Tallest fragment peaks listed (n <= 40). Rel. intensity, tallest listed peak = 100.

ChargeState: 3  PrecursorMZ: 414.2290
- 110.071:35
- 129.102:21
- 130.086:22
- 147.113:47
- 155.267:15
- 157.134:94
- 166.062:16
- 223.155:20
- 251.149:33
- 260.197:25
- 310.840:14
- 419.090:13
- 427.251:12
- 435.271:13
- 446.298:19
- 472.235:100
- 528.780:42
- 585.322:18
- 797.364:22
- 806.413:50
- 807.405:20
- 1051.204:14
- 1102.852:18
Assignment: ALLHC(pam)DASVLK
Confidence in the match: likely, 70%
Interpreted peaks:
* 147.113 = y1
* 260.197 = y2
* 446.298 = y4
* 806.413 = y7
* 472.235 = y8++
* 528.780 = y9++
* 585.322 = y10++
* 435.271 = b4
* 129.102 = y1-H2O
* 130.086 = y1-NH3
* 157.134 = a2
* 223.155 = internal-LH-CO
* 251.149 = internal-LH
* 110.071 = Imm-H

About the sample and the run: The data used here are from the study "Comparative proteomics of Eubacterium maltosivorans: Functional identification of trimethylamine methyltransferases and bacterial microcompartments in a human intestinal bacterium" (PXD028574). The sample was sourced from Eubacterium maltosivorans. Sample details: material: cells; medium: basal medium with 2.5 g/L peptone and 2.5 g/L yeast extract; time: late exponential phase. Digestion: trypsin. Fragmentation: HCD; instrument: Orbitrap Exploris 480.